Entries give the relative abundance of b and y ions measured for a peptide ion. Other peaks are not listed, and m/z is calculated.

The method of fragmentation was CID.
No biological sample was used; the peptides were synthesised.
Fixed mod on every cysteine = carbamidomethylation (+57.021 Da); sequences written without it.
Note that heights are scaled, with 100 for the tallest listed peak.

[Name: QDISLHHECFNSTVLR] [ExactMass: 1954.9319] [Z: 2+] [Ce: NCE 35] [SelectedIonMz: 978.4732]
288.203 / 1 [y2]
357.177 / 1 [b3]
387.271 / 1 [y3]
444.209 / 1 [b4]
488.319 / 2 [y4]
557.293 / 1 [b5]
563.271 / 1 [y9 2+]
575.351 / 2 [y5]
631.801 / 5 [y10 2+]
634.280 / 1 [b10 2+]
689.394 / 5 [y6]
691.301 / 2 [b11 2+]
694.352 / 6 [b6]
700.330 / 32 [y11 2+]
756.872 / 6 [y12 2+]
785.341 / 1 [b13 2+]
800.388 / 19 [y13 2+]
831.411 / 35 [b7]
836.462 / 5 [y7]
856.930 / 100 [y14 2+]
891.417 / 2 [b15 2+]
914.444 / 19 [y15 2+]
960.453 / 77 [b8]
996.493 / 21 [y8]
1120.484 / 1 [b9]
1125.536 / 33 [y9]
1262.595 / 60 [y10]
1267.552 / 1 [b10]
1381.595 / 1 [b11]
1399.654 / 23 [y11]
1468.627 / 1 [b12]
1512.738 / 2 [y12]
1569.675 / 1 [b13]
1599.770 / 2 [y13]
1668.744 / 1 [b14]
1712.854 / 1 [y14]
1781.828 / 1 [b15]

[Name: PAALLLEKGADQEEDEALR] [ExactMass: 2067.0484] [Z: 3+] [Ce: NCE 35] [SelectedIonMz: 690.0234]
240.134 / 17 [b3]
288.203 / 2 [y2]
302.158 / 4 [y5 2+]
353.218 / 21 [b4]
359.240 / 7 [y3]
431.201 / 1 [y7 2+]
447.276 / 1 [b9 2+]
466.302 / 26 [b5]
488.283 / 15 [y4]
495.230 / 3 [y8 2+]
540.308 / 25 [b11 2+]
552.744 / 7 [y9 2+]
579.386 / 24 [b6]
588.262 / 1 [y10 2+]
603.310 / 18 [y5]
604.338 / 10 [b12 2+]
616.773 / 14 [y11 2+]
668.859 / 20 [b13 2+]
708.429 / 9 [b7]
732.352 / 26 [y6]
733.380 / 15 [b14 2+]
745.342 / 41 [y13 2+]
790.894 / 11 [b15 2+]
836.524 / 6 [b8]
855.415 / 3 [b16 2+]
858.426 / 100 [y15 2+]
861.395 / 17 [y7]
890.934 / 3 [b17 2+]
893.545 / 2 [b9]
914.968 / 44 [y16 2+]
947.476 / 5 [b18 2+]
964.583 / 8 [b10]
989.453 / 18 [y8]
1079.609 / 7 [b11]
1104.480 / 5 [y9]
1175.517 / 2 [y10]
1207.668 / 1 [b12]
1232.539 / 8 [y11]
1336.711 / 1 [b13]
1360.634 / 1 [y12]
1489.677 / 1 [y13]

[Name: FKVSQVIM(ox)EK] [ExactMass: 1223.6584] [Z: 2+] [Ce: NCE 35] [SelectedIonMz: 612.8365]
276.155 / 29 [y2]
276.171 / 29 [b2]
295.668 / 1 [b5 2+]
345.203 / 1 [b6 2+]
375.239 / 23 [b3]
382.205 / 1 [y6 2+]
423.191 / 13 [y3]
462.271 / 4 [b4]
475.255 / 1 [y8 2+]
475.262 / 1 [b8 2+]
536.275 / 14 [y4]
539.302 / 17 [y9 2+]
590.330 / 6 [b5]
635.343 / 11 [y5]
689.398 / 10 [b6]
763.402 / 7 [y6]
802.482 / 11 [b7]
850.434 / 65 [y7]
949.502 / 100 [y8]
949.518 / 100 [b8]
1077.597 / 1 [y9]
1078.560 / 6 [b9]

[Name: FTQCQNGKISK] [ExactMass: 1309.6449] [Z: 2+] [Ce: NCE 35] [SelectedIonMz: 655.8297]
234.145 / 5 [y2]
249.123 / 2 [b2]
347.229 / 4 [y3]
377.182 / 1 [b3]
467.742 / 2 [y8 2+]
475.324 / 1 [y4]
482.719 / 1 [b8 2+]
531.772 / 12 [y9 2+]
532.345 / 12 [y5]
537.213 / 1 [b4]
539.261 / 1 [b9 2+]
582.296 / 8 [y10 2+]
582.777 / 5 [b10 2+]
646.388 / 100 [y6]
665.271 / 2 [b5]
774.447 / 3 [y7]
779.314 / 2 [b6]
836.336 / 1 [b7]
934.477 / 8 [y8]
964.431 / 2 [b8]
1062.536 / 6 [y9]
1077.515 / 9 [b9]
1163.584 / 2 [y10]
1164.547 / 7 [b10]

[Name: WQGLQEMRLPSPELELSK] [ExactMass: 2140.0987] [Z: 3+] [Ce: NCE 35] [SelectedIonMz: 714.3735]
234.145 / 1 [y2]
238.639 / 1 [y4 2+]
295.181 / 1 [y5 2+]
315.145 / 5 [b2]
347.229 / 1 [y3]
372.167 / 2 [b3]
476.271 / 1 [y4]
485.251 / 2 [b4]
500.271 / 5 [y9 2+]
515.250 / 3 [b8 2+]
556.814 / 2 [y10 2+]
571.792 / 6 [b9 2+]
589.356 / 1 [y5]
613.309 / 4 [b5]
634.864 / 4 [y11 2+]
663.835 / 3 [b11 2+]
700.384 / 16 [y12 2+]
718.398 / 1 [y6]
742.352 / 2 [b6]
764.906 / 8 [y13 2+]
815.451 / 8 [y7]
828.935 / 15 [y14 2+]
833.424 / 2 [b14 2+]
873.392 / 2 [b7]
885.477 / 4 [y15 2+]
897.946 / 2 [b15 2+]
902.483 / 2 [y8]
913.988 / 100 [y16 2+]
954.488 / 2 [b16 2+]
978.017 / 8 [y17 2+]
998.004 / 5 [b17 2+]
999.536 / 10 [y9]
1029.493 / 1 [b8]
1112.620 / 2 [y10]
1142.578 / 2 [b9]
1239.630 / 1 [b10]
1268.721 / 1 [y11]
1326.662 / 1 [b11]

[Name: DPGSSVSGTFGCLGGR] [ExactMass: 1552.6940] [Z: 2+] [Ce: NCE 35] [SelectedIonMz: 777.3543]
232.140 / 1 [y2]
270.108 / 3 [b3]
289.162 / 7 [y3]
357.140 / 7 [b4]
402.246 / 8 [y4]
434.211 / 1 [y8 2+]
444.173 / 6 [b5]
506.237 / 1 [y10 2+]
543.241 / 32 [b6]
562.277 / 7 [y5]
599.288 / 3 [y12 2+]
619.298 / 35 [y6]
630.273 / 28 [b7]
642.804 / 1 [y13 2+]
671.314 / 8 [y14 2+]
687.294 / 8 [b8]
719.841 / 19 [y15 2+]
766.366 / 25 [y7]
788.342 / 10 [b9]
867.414 / 15 [y8]
924.436 / 51 [y9]
935.411 / 15 [b10]
992.432 / 6 [b11]
1011.468 / 100 [y10]
1110.536 / 17 [y11]
1152.463 / 5 [b12]
1197.568 / 24 [y12]
1265.547 / 9 [b13]
1284.600 / 3 [y13]
1322.568 / 4 [b14]
1341.622 / 3 [y14]
1379.590 / 2 [b15]

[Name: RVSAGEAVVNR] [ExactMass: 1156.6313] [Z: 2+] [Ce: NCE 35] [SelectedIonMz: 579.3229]
175.119 / 25 [y1]
256.177 / 3 [b2]
289.162 / 9 [y2]
300.659 / 3 [b6 2+]
336.177 / 5 [b7 2+]
343.209 / 4 [b3]
344.193 / 1 [y6 2+]
372.704 / 6 [y7 2+]
388.230 / 12 [y3]
408.222 / 2 [y8 2+]
414.246 / 7 [b4]
451.738 / 4 [y9 2+]
471.267 / 13 [b5]
492.267 / 5 [b10 2+]
501.272 / 20 [y10 2+]
558.336 / 100 [y5]
600.310 / 51 [b6]
671.347 / 41 [b7]
687.378 / 7 [y6]
744.400 / 16 [y7]
770.416 / 70 [b8]
815.437 / 15 [y8]
869.484 / 50 [b9]
902.469 / 45 [y9]
983.527 / 63 [b10]
1001.537 / 45 [y10]

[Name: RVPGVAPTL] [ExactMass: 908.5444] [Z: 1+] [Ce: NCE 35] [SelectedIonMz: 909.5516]
330.202 / 25 [y3]
353.230 / 3 [b3]
401.239 / 12 [y4]
410.251 / 8 [b4]
500.308 / 1 [y5]
509.319 / 18 [b5]
557.329 / 2 [y6]
580.357 / 36 [b6]
654.382 / 100 [y7]
677.409 / 5 [b7]
753.451 / 24 [y8]
778.457 / 41 [b8]